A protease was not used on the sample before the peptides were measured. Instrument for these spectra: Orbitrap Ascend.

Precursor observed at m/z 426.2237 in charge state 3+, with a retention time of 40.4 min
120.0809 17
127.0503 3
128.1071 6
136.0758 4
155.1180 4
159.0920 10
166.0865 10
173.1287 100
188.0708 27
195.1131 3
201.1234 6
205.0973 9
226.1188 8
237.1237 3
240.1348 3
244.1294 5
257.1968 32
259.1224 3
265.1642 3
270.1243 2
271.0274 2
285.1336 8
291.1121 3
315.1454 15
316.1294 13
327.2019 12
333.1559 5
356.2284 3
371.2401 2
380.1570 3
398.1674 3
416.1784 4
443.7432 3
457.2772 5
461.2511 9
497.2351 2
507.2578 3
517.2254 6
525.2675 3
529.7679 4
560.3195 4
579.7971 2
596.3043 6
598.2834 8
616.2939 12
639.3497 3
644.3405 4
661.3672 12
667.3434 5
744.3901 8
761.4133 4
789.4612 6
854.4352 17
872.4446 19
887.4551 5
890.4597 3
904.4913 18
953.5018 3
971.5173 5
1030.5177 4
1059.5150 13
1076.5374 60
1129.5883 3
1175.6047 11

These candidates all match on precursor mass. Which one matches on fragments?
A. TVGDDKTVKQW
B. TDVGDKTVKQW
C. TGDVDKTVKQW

Select A (TVGDDKTVKQW).

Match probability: 0.99
Peak identities: y1 +W (205.0973) | y2 +Q (333.1559) | y3 +K (461.2511) | y4 +V (560.3195) | y5 +T (661.3672) | y6 +K (789.4612) | y7 +D (904.4913) | y9 +GD (1076.5374) | y10 +V (1175.6047) | b2 +TV (201.1234) | b6 (616.2939) | y2-H2O (315.1454) | y2-NH3 (316.1294) | y5-NH3 (644.3405) | y7-NH3 (887.4551) | y7-H2O²⁺ (443.7432) | y9-NH3 (1059.5150) | y9-H2O²⁺ (529.7679) | y10-NH3²⁺ (579.7971) | b3-H2O (240.1348) | b6-H2O (598.2834) | a2 (173.1287) | internal DK (244.1294) | internal VKQ (356.2284) | internal GDDK (416.1784) | internal TVKQ (457.2772) | immonium W (159.0920)